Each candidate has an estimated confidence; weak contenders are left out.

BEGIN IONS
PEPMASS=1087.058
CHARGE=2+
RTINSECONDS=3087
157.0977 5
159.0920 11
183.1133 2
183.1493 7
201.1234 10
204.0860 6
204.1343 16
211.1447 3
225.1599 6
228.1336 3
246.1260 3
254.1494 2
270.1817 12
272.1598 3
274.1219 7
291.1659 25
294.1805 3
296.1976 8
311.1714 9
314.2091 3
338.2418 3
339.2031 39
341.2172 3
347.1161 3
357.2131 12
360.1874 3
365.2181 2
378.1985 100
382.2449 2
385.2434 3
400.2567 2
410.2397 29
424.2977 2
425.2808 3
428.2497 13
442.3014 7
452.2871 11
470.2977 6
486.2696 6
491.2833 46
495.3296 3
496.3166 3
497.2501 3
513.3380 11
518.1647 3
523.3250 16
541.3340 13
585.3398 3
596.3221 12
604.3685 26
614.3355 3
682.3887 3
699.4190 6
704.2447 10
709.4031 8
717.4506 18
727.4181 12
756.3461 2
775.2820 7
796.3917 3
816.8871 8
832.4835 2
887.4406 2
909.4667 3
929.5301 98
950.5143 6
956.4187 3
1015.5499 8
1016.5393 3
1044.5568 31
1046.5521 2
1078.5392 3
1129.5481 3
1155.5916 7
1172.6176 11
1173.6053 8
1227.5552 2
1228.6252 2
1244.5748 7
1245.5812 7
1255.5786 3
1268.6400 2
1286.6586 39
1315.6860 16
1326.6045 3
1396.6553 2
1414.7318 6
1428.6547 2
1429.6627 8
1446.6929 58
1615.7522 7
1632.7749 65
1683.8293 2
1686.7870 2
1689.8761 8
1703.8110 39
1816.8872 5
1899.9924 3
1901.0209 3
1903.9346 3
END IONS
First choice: GVLSLAWC[Carbamidomethyl]NQDPDLLISSGK
P(correct): 0.90
Elemental formula: C95H153N25O31S | Theoretical neutral mass: 2172.0885 Da | Explained intensity: 77% | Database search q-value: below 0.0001 | Organism: Nezara viridula | Order taken from the database: G1-V2, G19-K20
Peaks accounted for: 378.1985 [y4], 929.5301 [y9], 1632.7749 [y14], 1446.6929 [y13], 491.2833 [y5], 1286.6586 [y12], 339.2031 [b4-H2O], 1703.8110 [y15], 1044.5568 [y10], 604.3685 [y6], 291.1659 [y3], 717.4506 [y7], 204.1343 [y2], 523.3250 [b6-H2O], 541.3340 [b6], 270.1817 [b3], 357.2131 [b4], 727.4181 [b7], 452.2871 [b5-H2O], 513.3380 [a6], 1172.6176 [y11], 159.0920 [W immonium], 201.1234 [LS internal], 1429.6627 [y13-NH3], 296.1976 [LSL-H2O internal], 816.8871 [y14 2+], 709.4031 [b7-H2O], 442.3014 [a5], 1615.7522 [y14-NH3], 1155.5916 [y11-NH3], 1245.5812 [b11 M+1], 1244.5748 [b11], 470.2977 [b5], 699.4190 [a7], 1816.8872 [y16], 157.0977 [b2], 518.1647 [C[Carbamidomethyl]NQD internal], 272.1598 [SLA internal], 314.2091 [LSL internal], 385.2434 [LSLA internal], 1078.5392 [precursor-NH3 2+], 347.1161 [WC[Carbamidomethyl] internal], 1903.9346 [y17], 360.1874 [y4-H2O], 1129.5481 [b10], 254.1494 [SLA-H2O internal], 887.4406 [b8], 1686.7870 [y15-NH3], 1227.5552 [b11-NH3], 1268.6400 [y12-H2O], 183.1133 [LS-H2O internal], 832.4835 [y8]

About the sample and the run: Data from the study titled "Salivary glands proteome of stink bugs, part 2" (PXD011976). Sample: Nezara viridula. Recorded for this sample: material: salivary glands; sex and stage: mature female; extract: soluble protein extract, trypsin digest. Digested with trypsin. Run on Q Exactive Plus.